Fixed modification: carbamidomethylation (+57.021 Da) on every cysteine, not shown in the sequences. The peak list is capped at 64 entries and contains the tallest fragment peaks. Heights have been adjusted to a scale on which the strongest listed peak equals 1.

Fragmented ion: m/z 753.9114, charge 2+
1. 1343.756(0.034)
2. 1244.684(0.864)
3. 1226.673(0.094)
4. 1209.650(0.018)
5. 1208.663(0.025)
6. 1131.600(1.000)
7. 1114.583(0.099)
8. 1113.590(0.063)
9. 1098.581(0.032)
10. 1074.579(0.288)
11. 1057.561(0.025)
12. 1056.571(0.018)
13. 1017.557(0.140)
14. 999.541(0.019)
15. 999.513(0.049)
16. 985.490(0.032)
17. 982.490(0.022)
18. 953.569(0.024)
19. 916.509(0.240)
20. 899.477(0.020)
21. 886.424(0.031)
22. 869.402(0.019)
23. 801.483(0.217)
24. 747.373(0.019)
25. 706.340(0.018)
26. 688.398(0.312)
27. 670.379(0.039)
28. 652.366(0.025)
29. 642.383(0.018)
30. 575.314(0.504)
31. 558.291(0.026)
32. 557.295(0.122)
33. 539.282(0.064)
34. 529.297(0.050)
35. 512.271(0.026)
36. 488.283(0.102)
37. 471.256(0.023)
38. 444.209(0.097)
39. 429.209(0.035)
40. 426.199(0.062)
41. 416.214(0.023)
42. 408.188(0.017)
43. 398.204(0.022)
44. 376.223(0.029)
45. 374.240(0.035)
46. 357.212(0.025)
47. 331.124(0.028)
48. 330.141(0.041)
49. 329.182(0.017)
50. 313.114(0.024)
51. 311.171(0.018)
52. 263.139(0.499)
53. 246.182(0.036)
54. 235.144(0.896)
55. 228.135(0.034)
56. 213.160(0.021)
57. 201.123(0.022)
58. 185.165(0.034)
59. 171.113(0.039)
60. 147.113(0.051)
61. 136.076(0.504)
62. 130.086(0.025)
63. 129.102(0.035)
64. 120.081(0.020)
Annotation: 129.102 y1-H2O, 130.086 y1-NH3, 136.076 Y immonium, 147.113 y1, 171.113 internal LG, 185.165 internal VL-CO, 201.123 internal IS, 213.160 internal VL, 228.135 internal QV, 235.144 a2, 246.182 y2, 263.139 b2, 329.182 internal LGGT, 330.141 internal SNQ, 331.124 internal GGTD, 357.212 y3-NH3, 374.240 y3, 376.223 b3, 429.209 internal SNQV, 471.256 y4-NH3, 488.283 y4, 558.291 y5-NH3, 575.314 y5, 688.398 y6, 706.340 b7, 801.483 y7, 899.477 y8-NH3, 916.509 y8, 999.541 y9-H2O, 1017.557 y9, 1056.571 y10-H2O, 1057.561 y10-NH3, 1074.579 y10, 1113.590 y11-H2O, 1114.583 y11-NH3, 1131.600 y11, 1226.673 y12-H2O, 1244.684 y12, 1343.756 y13
Best match: YVLGGTDLISNQVK
Estimated confidence: 99%
Elemental formula: C67H111N17O22 | Monoisotopic mass: 1505.8090 Da | Share of listed intensity explained: 88% | Bonds covered: 13 of 13 | Cleavage: one end was not made by the enzyme | Residues the ladder does not order: none

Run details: Proteolysis: trypsin. Instrument: Orbitrap Exploris 480.